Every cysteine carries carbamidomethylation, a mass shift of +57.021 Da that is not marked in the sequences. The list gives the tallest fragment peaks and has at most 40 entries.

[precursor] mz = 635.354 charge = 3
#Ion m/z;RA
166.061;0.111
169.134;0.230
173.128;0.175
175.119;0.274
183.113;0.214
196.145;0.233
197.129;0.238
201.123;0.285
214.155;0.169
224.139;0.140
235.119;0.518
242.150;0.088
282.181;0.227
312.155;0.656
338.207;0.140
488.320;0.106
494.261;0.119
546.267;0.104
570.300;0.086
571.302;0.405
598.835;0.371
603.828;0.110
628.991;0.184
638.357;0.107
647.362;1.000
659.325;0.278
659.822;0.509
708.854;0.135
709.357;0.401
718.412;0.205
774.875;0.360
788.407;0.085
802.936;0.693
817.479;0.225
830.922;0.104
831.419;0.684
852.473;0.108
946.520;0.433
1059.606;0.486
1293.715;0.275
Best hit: ISVPVDPHLEVTEIVTR
Certainty: 0.99
Mods: none
Formula: C85H142N22O27
Calculated monoisotopic mass: 1903.0415 Da
Bond coverage: 10 of 16
Observed mass: 1903.040 Da
What each peak is: 647.36 y11^2+; 802.94 y14^2+; 312.16 internal-PVD; 235.12 internal-PH; 1059.61 y9; 946.52 y8; 598.84 y10^2+; 201.12 b2; 1293.72 y11; 175.12 y1; 197.13 internal-VP; 169.13 internal-VP-CO; 282.18 b3-H2O; 817.48 y7; 183.11 b2-H2O; 718.41 y6; 173.13 a2; 852.47 y15^2+; 638.36 y11-H2O^2+; 488.32 y4; 546.27 internal-PVDPH

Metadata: Species: Frankia alni ACN14a. Conditions of this sample: strain: ACN14a. Digestion: trypsin. The mass spectrometer was Q Exactive.